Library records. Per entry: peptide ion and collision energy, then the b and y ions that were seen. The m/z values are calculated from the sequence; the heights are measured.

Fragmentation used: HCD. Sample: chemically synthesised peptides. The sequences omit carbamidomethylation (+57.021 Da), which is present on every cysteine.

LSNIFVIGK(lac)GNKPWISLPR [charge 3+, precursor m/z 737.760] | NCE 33
175.119 / 125 = y1; 201.123 / 312 = b2; 272.172 / 215 = y2; 315.166 / 478 = b3; 385.256 / 50 = y3; 428.250 / 120 = b4
434.756 / 47 = y7++; 472.288 / 216 = y4; 584.335 / 37 = y10++; 585.372 / 126 = y5; 674.387 / 48 = b6; 684.393 / 117 = y11++
712.904 / 445 = y12++; 769.446 / 562 = y13++; 771.451 / 87 = y6; 818.980 / 302 = y14++; 868.504 / 1000 = y7; 870.496 / 94 = b15++
892.515 / 524 = y15++; 949.057 / 63 = y16++; 996.599 / 84 = y8; 1006.078 / 64 = y17++; 1049.594 / 102 = y18++; 1110.642 / 108 = y9
1167.663 / 399 = y10; 1367.779 / 89 = y11; 1424.801 / 281 = y12; 1537.885 / 119 = y13

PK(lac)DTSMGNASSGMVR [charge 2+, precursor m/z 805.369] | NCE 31
175.119 / 195 = y1; 274.187 / 99 = y2; 298.176 / 800 = b2; 405.228 / 60 = y3; 411.200 / 7 = y8++; 413.203 / 700 = b3
452.197 / 11 = b8++; 462.249 / 104 = y4; 487.716 / 7 = b9++; 505.231 / 18 = y10++; 514.251 / 219 = b4; 531.232 / 14 = b10++
548.747 / 4 = y11++; 549.281 / 146 = y5; 601.283 / 144 = b5; 636.313 / 216 = y6; 707.350 / 332 = y7; 732.323 / 19 = b6
756.843 / 52 = y14++; 821.393 / 206 = y8; 878.415 / 720 = y9; 903.388 / 50 = b8; 974.425 / 46 = b9; 1009.455 / 495 = y10
1061.457 / 10 = b10; 1096.487 / 534 = y11; 1197.535 / 412 = y12; 1312.562 / 1000 = y13; 1336.551 / 4 = b13; 1512.678 / 157 = y14

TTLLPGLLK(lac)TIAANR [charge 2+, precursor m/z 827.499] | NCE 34
175.119 / 32 = y1; 203.103 / 70 = b2; 289.162 / 16 = y2; 316.187 / 125 = b3; 360.199 / 32 = y3; 423.246 / 5 = y7++
429.271 / 18 = b4; 431.236 / 55 = y4; 479.788 / 4 = y8++; 544.320 / 36 = y5; 583.345 / 5 = b6; 613.367 / 159 = y11++
645.368 / 116 = y6; 669.909 / 18 = y12++; 683.421 / 3 = b13++; 696.429 / 4 = b7; 845.484 / 129 = y7; 958.568 / 120 = y8
1071.652 / 30 = y9; 1110.677 / 4 = b10; 1128.674 / 84 = y10; 1225.726 / 1000 = y11; 1338.810 / 46 = y12; 1451.894 / 14 = y13

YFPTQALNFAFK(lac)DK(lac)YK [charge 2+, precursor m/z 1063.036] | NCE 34
147.113 / 839 = y1; 310.176 / 306 = y2; 311.139 / 387 = b2; 510.292 / 503 = y3; 625.319 / 1000 = y4; 972.504 / 423 = y6
1043.541 / 406 = y7; 1190.609 / 378 = y8; 1304.652 / 518 = y9